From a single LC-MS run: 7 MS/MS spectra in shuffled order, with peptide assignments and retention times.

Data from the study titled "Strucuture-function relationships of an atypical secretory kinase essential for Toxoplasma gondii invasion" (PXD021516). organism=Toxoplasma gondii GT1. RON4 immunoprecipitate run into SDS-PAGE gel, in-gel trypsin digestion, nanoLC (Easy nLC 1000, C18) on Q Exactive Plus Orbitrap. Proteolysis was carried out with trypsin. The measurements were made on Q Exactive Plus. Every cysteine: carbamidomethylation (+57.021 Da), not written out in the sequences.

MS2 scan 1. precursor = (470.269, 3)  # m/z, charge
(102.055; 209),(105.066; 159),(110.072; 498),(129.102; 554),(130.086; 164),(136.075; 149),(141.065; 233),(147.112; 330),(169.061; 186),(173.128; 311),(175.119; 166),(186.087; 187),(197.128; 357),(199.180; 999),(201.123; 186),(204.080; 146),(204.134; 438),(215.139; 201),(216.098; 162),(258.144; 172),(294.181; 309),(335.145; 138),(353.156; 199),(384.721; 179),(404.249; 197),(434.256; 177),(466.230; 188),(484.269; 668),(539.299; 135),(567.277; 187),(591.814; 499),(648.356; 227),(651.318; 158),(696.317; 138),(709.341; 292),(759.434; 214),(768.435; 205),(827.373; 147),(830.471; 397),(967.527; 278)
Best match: IISQHANIQSLGK
Certainty: firm, 99%
Other candidates: none
Ions assigned: 199.180 (a2), 484.269 (y9++), 129.102 (y1-H2O), 591.814 (y11++), 110.072 (H immonium), 204.134 (y2), 830.471 (y8), 147.112 (y1), 173.128 (IS-CO internal), 967.527 (y9), 648.356 (y12++), 759.434 (y7), 353.156 (SQH internal), 404.249 (y4), 186.087 (AN internal), 201.123 (IS internal), 258.144 (y5-NH3++), 130.086 (y1-NH3), 216.098 (SQ internal), 335.145 (SQH-H2O internal)
tR = 27.5 min

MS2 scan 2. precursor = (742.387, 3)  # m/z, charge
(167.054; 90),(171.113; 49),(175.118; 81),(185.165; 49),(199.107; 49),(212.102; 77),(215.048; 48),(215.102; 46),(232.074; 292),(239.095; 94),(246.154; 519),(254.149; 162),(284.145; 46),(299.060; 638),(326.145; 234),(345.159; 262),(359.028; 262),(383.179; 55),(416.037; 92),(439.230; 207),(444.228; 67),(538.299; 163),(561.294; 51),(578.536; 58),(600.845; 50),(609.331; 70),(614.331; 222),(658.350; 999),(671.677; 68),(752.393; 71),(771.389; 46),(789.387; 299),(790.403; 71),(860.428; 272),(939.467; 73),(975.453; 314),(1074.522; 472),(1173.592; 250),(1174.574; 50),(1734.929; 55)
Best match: ACLVGLPNNLVVDAMPTVDAR
Certainty: firm, 99%
Other candidates: none
Ions assigned: 658.350 (y6), 246.154 (y2), 1074.522 (y10), 975.453 (y9), 789.387 (y7), 232.074 (b2), 860.428 (y8), 345.159 (b3), 1173.592 (y11), 326.145 (PNN internal), 614.331 (b6), 439.230 (LPNN internal), 538.299 (PNNLV internal), 175.118 (y1), 212.102 (PN internal), 939.467 (b9), 444.228 (b4), 561.294 (y5), 171.113 (GL internal), 199.107 (PT internal), 215.102 (VD internal)
tR = 54.1 min

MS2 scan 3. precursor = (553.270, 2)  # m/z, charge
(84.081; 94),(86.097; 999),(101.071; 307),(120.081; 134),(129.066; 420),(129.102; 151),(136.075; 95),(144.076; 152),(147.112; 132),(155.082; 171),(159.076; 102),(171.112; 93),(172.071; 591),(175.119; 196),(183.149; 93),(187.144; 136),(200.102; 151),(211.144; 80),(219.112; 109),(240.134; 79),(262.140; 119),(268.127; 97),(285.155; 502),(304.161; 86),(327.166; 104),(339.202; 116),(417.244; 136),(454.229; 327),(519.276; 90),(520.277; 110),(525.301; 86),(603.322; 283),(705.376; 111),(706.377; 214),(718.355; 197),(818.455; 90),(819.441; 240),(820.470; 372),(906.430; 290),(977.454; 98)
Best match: GAASTDWLER
Certainty: firm, 99%
Other candidates: none
Ions assigned: 86.097 (L/I immonium), 129.066 (b2), 101.071 (a2), 906.430 (y7), 603.322 (y4), 718.355 (y5), 175.119 (y1), 200.102 (b3), 417.244 (y3), 304.161 (y2)
Looks chimeric with: NGILSVSAVDK, charge 2, m/z 551.81; its peaks: 147.112 (y1), 172.071 (b2), 262.140 (y2), 285.155 (b3), 519.276 (y5), 705.376 (y7), 818.455 (y8)
tR = 35.4 min

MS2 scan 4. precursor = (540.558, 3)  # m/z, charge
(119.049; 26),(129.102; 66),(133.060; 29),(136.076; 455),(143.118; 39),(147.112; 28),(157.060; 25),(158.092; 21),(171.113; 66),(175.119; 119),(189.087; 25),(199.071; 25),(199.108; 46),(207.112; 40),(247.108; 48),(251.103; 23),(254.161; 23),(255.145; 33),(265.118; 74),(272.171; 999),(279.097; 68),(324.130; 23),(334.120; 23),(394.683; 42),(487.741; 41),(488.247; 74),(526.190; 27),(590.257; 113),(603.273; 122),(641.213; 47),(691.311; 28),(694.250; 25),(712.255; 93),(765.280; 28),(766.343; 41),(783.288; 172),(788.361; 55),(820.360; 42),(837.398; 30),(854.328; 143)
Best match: SDDAHDAAAYDTDPR
Certainty: firm, 99%
Other candidates: none
Ions assigned: 272.171 (y2), 136.076 (Y immonium), 783.288 (b8), 854.328 (b9), 603.273 (y5), 175.119 (y1), 712.255 (b7), 488.247 (y4), 279.097 (YD internal), 641.213 (b6), 766.343 (y6), 255.145 (y2-NH3), 765.280 (b8-H2O), 526.190 (b5), 694.250 (b7-H2O), 324.130 (DAH internal), 251.103 (YD-CO internal), 254.161 (y2-H2O), 158.092 (y1-NH3)
tR = 22.3 min

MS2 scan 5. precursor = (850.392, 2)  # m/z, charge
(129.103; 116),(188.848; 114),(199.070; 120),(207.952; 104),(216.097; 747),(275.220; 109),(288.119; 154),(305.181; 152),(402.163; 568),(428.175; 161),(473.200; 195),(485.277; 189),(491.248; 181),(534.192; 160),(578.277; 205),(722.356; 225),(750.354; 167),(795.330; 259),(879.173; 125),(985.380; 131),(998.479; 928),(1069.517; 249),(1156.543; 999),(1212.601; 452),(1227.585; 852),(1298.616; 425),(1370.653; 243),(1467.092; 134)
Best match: NTDAAASAFTTASGEASK
Certainty: firm, 99%
Other candidates: none
Ions assigned: 1156.543 (y12), 998.479 (y10), 1227.585 (y13), 216.097 (b2), 402.163 (b4), 1298.616 (y14), 1069.517 (y11), 578.277 (y6), 473.200 (b5), 491.248 (y5), 750.354 (y8), 288.119 (TDA internal), 305.181 (y3), 199.070 (b2-NH3), 129.103 (y1-H2O)
tR = 32.0 min

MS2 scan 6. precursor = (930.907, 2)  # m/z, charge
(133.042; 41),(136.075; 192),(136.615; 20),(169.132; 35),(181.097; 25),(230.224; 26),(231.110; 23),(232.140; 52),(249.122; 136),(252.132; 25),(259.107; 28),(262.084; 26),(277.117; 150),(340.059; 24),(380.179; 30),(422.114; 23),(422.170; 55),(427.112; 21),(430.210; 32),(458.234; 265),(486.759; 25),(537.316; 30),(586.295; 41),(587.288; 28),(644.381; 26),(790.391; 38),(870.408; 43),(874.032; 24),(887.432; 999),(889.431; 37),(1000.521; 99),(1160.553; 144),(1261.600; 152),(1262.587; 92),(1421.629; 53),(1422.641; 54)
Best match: EFYCTCLPGFQPEGR
Certainty: firm, 99%
Other candidates: none
Ions assigned: 887.432 (y8), 458.234 (y4), 136.075 (Y immonium), 1261.600 (y11), 277.117 (b2), 1160.553 (y10), 249.122 (a2), 1000.521 (y9), 422.170 (b3-H2O), 1422.641 (y12 iso1), 1421.629 (y12), 232.140 (y2), 870.408 (y8-NH3), 133.042 (C(cam) immonium), 586.295 (y5), 790.391 (y7), 430.210 (PGFQ internal), 259.107 (b2-H2O), 262.084 (CT internal), 422.114 (CTC internal)
tR = 46.1 min

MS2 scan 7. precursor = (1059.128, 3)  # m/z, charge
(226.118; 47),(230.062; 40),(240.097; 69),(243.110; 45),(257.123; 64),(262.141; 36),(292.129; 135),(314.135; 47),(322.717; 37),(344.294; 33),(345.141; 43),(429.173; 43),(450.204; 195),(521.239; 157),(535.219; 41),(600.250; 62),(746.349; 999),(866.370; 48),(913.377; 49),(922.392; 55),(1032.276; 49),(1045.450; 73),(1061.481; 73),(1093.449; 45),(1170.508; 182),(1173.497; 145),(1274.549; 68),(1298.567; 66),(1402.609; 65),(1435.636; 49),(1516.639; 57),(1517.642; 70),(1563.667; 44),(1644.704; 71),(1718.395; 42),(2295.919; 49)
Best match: YQDQMIHEQTQNQSEQQPTDPQAGMDK
Certainty: firm, 99%
Other candidates: none
Ions assigned: 746.349 (y7), 450.204 (y4), 1170.508 (y11-NH3), 521.239 (y5), 1173.497 (b9), 292.129 (b2), 1045.450 (b8), 1644.704 (b13), 1517.642 (b12 iso1), 1274.549 (b10), 1298.567 (y12-NH3), 1402.609 (b11), 257.123 (QQ internal), 1516.639 (b12), 922.392 (b15-NH3++), 866.370 (b14++), 314.135 (PTD internal), 226.118 (QP internal), 243.110 (QN internal), 345.141 (QSE internal), 535.219 (b4), 262.141 (y2)
tR = 29.4 min